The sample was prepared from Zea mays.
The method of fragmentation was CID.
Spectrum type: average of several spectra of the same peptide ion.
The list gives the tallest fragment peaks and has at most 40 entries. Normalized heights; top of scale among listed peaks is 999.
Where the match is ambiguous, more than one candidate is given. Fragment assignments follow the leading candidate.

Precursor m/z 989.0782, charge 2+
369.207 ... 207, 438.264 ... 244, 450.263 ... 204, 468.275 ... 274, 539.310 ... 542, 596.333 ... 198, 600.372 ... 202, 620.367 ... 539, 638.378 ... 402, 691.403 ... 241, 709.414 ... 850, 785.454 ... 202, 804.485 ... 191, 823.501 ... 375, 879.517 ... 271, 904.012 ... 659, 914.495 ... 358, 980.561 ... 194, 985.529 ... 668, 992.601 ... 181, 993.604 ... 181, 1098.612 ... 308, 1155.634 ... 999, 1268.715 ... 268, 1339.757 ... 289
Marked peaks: y6 at 600.37; y8 at 785.45; y9 at 914.50; y10 at 985.53; y11 at 1098.61; y12 at 1155.63; y13 at 1268.72; y14 at 1339.76; y19(2+) at 904.01; b5 at 438.26; b6 at 539.31; b7 at 638.38; b8 at 709.41; b10 at 879.52; b11 at 992.60; b7-H2O at 620.37; b8-H2O at 691.40; b9-H2O at 804.49; internal PVAT at 369.21; internal PVATV at 468.28; b11 13C at 993.60
Peptide call: GIPVATVAIGIAENAGLLAAR (0.99)
Modifications: none
Chemical formula: C88H153N25O26
Calculated mass: 1976.1419 Da
Intensity explained: 89%
Bonds covered: 11 of 20
Order not fixed by the main ion series: G1-I2, P3-A5, N14-A15, G16-R21